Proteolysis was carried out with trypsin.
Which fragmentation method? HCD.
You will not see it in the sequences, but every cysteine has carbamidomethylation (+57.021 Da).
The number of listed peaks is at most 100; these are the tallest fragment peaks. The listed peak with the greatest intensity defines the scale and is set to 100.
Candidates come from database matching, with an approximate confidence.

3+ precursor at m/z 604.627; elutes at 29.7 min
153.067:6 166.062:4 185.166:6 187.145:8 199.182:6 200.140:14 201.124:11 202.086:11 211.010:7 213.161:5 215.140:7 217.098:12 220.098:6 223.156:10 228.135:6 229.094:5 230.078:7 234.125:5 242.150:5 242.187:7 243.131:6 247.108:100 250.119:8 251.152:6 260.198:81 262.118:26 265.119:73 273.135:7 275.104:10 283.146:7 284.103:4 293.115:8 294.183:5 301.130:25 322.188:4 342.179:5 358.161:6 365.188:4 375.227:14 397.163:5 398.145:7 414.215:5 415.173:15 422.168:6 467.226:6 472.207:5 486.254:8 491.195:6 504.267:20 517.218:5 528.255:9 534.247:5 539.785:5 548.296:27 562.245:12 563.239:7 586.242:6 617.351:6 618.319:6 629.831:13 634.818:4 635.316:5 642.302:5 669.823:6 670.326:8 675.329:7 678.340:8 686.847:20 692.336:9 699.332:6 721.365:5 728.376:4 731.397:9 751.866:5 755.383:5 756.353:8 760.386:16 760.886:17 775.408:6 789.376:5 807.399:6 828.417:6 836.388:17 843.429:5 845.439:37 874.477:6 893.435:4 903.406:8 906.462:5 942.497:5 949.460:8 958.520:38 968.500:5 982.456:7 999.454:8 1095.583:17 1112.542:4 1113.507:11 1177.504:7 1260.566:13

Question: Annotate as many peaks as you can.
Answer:
260.198 → y2 +IK
375.227 → y3 +D
504.267 → y4 +E
617.351 → y5 +I
731.397 → y6 +N
845.439 → y7 +N
958.520 → y8 +I
1095.583 → y9 +H
548.296 → y9^2+
629.831 → y10^2+ +Y
686.847 → y11^2+ +N
760.386 → y12^2+ +F
293.115 → b2 +EY
242.187 → y2-18
486.254 → y4-18
828.417 → y7-17
414.215 → y7-18^2+
539.785 → y9-17^2+
678.340 → y11-17^2+
751.866 → y12-17^2+
275.104 → b2-18
422.168 → b3-18
1177.504 → b9-18
265.119 → a2
342.179 → INN internal
358.161 → IED internal
415.173 → NYH internal
472.207 → NIED internal
528.255 → NYHI internal
562.245 → FNYH internal
760.886 → y12^2+ 13C

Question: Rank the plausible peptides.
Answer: {"EYFNYHINNIEDIK": "secure"}

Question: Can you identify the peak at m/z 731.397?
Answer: m/z 731.397 corresponds to y6, i.e. the last 6 residues (NIEDIK), charge 1+.

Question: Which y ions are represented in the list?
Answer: y2, y3, y4, y5, y6, y7, y8, y9, y10, y11 and y12.